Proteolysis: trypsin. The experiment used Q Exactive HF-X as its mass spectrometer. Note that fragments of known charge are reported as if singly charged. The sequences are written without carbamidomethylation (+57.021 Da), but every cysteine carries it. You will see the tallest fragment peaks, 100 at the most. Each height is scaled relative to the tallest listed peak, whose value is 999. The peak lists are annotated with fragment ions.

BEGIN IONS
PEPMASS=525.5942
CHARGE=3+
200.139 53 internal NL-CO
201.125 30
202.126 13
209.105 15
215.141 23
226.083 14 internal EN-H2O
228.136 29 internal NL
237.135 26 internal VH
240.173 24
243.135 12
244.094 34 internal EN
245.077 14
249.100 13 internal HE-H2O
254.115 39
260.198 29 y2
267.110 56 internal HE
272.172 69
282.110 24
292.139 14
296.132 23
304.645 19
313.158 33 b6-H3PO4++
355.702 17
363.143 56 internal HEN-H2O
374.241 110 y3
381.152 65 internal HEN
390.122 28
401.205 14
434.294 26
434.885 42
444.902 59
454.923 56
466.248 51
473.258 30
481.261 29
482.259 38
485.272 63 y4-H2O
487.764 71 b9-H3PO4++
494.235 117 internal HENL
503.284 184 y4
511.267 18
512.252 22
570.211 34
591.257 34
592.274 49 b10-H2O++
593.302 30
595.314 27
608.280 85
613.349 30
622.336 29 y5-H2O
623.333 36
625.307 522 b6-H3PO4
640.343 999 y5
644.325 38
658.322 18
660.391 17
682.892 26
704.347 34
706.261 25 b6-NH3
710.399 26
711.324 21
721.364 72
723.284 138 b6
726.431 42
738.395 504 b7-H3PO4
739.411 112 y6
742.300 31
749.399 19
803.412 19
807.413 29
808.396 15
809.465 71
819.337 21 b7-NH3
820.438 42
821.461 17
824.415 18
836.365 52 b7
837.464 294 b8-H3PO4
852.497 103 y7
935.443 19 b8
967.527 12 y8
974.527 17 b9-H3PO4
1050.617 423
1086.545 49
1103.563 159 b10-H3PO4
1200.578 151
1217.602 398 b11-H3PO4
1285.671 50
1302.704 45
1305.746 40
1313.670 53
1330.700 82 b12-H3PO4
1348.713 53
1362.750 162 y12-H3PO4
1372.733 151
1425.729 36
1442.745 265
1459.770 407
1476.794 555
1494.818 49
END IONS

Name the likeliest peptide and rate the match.
1) NGS(ph)RLDIVHENLK [99%]